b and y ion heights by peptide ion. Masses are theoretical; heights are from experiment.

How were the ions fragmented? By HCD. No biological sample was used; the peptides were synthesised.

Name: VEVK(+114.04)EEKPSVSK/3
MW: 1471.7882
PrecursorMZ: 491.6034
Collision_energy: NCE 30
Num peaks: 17
147.113 10 y1
229.118 41 b2
234.145 16 y2
259.153 4 y5++
333.213 2 y3
387.721 3 y7++
420.245 3 y4
452.243 4 y8++
517.298 30 y5
573.312 49 y9++
622.846 100 y10++
645.393 6 y6
687.367 53 y11++
774.436 6 y7
828.410 4 b6
903.478 19 y8
1145.616 2 y9

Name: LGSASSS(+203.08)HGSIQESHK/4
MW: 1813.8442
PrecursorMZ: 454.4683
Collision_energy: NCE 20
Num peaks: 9
171.113 100 b2
258.145 25 b3
329.182 9 b4
443.225 22 y8++
500.246 51 y4
519.909 7 y13+++
548.920 29 y14+++
567.927 20 y15+++
722.831 9 b13++

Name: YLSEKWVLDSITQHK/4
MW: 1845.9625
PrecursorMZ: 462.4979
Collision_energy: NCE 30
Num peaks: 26
147.113 15 y1
257.143 9 y4++
277.155 24 b2
284.172 42 y2
313.685 7 y5++
357.201 25 y6++
412.230 10 y3
414.714 14 y7++
471.256 16 y8++
495.268 6 y12+++
513.278 100 y4
520.790 9 y9++
524.279 21 y13+++
561.974 8 y14+++
613.830 7 y10++
626.362 14 y5
677.878 13 y11++
713.394 37 y6
742.399 2 y12++
785.915 7 y13++
807.404 7 b6
828.421 53 y7
906.472 6 b7
941.505 20 y8
1040.573 8 y9
1226.653 2 y10

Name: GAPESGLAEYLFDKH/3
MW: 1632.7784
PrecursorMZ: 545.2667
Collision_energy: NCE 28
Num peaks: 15
129.066 50 b2
156.077 80 y1
273.637 10 y4++
284.172 30 y2
330.179 30 y5++
399.199 20 y3
411.711 50 y6++
511.751 10 y8++
546.267 80 y4
596.803 20 y10++
640.320 80 y11++
659.351 30 y5
704.841 40 y12++
753.367 100 y13++
822.414 20 y6

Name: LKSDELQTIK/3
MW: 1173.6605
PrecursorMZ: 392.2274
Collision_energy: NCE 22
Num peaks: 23
147.113 33 y1
181.126 2 y3++
222.626 7 b4++
242.186 10 b2
245.155 8 y4++
260.197 11 y2
287.148 15 b5++
301.697 12 y5++
343.690 13 b6++
361.245 65 y3
407.719 6 b7++
444.245 10 b4
458.243 6 b8++
467.248 2 y8++
489.303 100 y4
531.295 34 y9++
573.288 98 b5
602.387 21 y5
686.372 20 b6
731.430 4 y6
814.430 2 b7
915.478 3 b8
933.489 1 y8

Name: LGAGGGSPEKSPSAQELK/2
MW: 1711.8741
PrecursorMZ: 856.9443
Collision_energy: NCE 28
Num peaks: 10
260.197 50 y2
727.350 75 b16++
736.373 50 y15++
771.892 50 y16++
772.420 75 y7
783.892 25 b17++
800.402 50 y17++
859.452 50 y8
941.469 25 b11
1213.642 100 y11

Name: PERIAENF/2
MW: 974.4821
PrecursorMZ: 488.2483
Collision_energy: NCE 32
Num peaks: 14
166.086 64 y1
227.103 6 b2
248.648 3 b4++
280.129 14 y2
284.166 14 b5++
348.687 33 b6++
383.204 31 b3
405.709 21 b7++
496.288 13 b4
567.325 32 b5
696.367 100 b6
749.394 13 y6
810.410 82 b7
878.437 18 y7

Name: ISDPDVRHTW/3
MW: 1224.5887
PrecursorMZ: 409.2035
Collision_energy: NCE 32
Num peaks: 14
201.123 4 b2
205.097 20 y1
306.145 22 y2
316.150 2 b3
349.690 23 y5++
407.204 2 y6++
443.204 4 y3
455.730 100 y7++
513.244 6 y8++
556.760 7 y9++
599.305 12 y4
698.373 43 y5
813.400 30 y6
910.453 36 y7

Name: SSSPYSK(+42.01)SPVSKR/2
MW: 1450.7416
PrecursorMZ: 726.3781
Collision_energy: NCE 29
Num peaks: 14
175.119 5 y1
390.246 5 y3
465.772 4 y8++
547.304 6 y9++
586.367 14 y5
595.830 100 y10++
639.346 39 y11++
673.399 20 y6
682.862 5 y12++
843.505 10 y7
930.537 21 y8
1093.600 9 y9
1190.653 15 y10
1277.685 2 y11

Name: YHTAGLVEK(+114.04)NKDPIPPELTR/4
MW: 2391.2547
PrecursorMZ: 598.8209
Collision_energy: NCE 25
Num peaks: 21
301.130 7 b2
308.177 3 y5++
356.703 100 y6++
402.177 1 b3
473.214 1 b4
490.916 2 b12+++
523.267 3 b13+++
557.288 1 b9++
560.962 7 b14+++
583.988 3 y14+++
593.313 6 b15+++
615.346 18 y5
643.320 10 b6
678.357 1 b11++
712.399 60 y6
735.870 9 b12++
742.388 5 b7
761.423 2 y12++
784.397 9 b13++
840.939 42 b14++
871.431 2 b8

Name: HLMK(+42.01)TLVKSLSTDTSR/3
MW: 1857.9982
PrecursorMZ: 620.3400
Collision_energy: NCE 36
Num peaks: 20
175.119 19 y1
251.150 43 b2
327.176 15 b5++
363.199 31 y3
497.762 6 y9++
552.296 15 b4
579.273 7 y5
653.344 24 b5
654.362 8 y12++
666.305 45 y6
739.415 7 y13++
766.428 33 b6
779.389 31 y7
804.935 22 y14++
861.477 6 y15++
865.496 25 b7
866.421 100 y8
994.516 53 y9
1093.585 18 y10
1206.669 7 y11

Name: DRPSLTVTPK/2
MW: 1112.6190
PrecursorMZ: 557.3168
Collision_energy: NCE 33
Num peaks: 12
147.113 20 y1
244.166 100 y2
272.135 7 b2
335.680 2 b6++
345.213 13 y3
421.753 2 y8++
435.738 6 b8++
499.803 13 y9++
569.304 4 b5
670.352 16 b6
769.420 27 b7
870.468 74 b8